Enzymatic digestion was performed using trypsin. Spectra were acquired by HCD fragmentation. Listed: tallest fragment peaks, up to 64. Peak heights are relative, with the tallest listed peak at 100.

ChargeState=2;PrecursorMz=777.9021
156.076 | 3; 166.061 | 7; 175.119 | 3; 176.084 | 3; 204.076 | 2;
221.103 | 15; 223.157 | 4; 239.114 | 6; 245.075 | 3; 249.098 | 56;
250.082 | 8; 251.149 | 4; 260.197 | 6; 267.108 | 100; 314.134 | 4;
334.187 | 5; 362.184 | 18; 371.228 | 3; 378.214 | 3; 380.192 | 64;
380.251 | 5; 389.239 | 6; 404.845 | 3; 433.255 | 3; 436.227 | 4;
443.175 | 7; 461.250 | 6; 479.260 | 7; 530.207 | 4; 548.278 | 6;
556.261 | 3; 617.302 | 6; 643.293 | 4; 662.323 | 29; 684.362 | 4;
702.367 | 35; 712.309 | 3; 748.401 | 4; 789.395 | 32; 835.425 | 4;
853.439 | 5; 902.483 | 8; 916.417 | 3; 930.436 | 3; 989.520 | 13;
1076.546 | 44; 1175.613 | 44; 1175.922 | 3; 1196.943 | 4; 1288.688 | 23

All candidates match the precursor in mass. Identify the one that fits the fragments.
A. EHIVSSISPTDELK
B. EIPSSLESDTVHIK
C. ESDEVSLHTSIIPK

A, peptide EHIVSSISPTDELK. Compare the matched b and y ions: 13 for A, 1 for B and 0 for C.

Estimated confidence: 0.99
Labelled peaks:
267.11,b2
380.19,b3
249.10,b2-H2O
1076.55,y10
1175.61,y11
702.37,y6
789.40,y7
1288.69,y12
362.18,b3-H2O
989.52,y9
902.48,y8
479.26,b4
443.18,int PTDE
461.25,b4-H2O
260.20,y2
389.24,y3
239.11,a2
548.28,b5-H2O
853.44,b8
251.15,int HI
314.13,int PTD
835.43,b8-H2O
223.16,int HI-CO
748.40,b7-H2O
556.26,int PTDEL
371.23,y3-H2O
245.08,int DE